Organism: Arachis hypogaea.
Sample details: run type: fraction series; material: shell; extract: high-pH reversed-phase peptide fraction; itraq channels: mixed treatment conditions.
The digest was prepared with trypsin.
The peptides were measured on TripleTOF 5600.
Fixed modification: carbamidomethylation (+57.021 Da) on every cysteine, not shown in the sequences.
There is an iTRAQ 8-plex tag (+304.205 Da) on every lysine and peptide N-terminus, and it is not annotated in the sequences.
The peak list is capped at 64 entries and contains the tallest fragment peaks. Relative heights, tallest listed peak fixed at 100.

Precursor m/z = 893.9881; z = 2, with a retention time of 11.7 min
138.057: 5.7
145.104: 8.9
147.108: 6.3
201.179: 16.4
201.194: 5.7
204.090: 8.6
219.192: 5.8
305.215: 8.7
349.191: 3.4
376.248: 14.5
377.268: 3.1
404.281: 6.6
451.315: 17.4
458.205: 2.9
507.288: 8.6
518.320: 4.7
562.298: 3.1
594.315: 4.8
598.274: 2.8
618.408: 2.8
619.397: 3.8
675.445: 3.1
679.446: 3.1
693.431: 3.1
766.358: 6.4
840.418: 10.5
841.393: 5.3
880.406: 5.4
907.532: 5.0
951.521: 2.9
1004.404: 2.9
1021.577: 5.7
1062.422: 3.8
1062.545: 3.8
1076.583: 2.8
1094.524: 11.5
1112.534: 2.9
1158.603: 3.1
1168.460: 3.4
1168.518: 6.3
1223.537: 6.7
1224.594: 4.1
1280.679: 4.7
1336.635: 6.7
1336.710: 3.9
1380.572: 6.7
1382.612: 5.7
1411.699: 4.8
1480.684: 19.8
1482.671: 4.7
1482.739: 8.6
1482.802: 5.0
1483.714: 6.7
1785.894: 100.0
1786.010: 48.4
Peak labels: 376.25 = b1 | 451.32 = y1 | 507.29 = b2 | 594.32 = b3 | 693.43 = y3 | 766.36 = b5 | 880.41 = b6 | 907.53 = y5 | 1021.58 = y6 | 1223.54 = b9 | 1280.68 = y9 | 1336.64 = b10 | 1411.70 = y10
Rank 1: AMSGDNVDEIK
P(correct): 99%
Molecular formula: C61[13C]14H127N19[15N]2O26S; Theoretical neutral mass: 1785.9392 Da; Mass error: +12.5 ppm; Matched intensity: 20%; Bond coverage: 8 of 10; Stretches of unproven order: G4-D5, V7-D8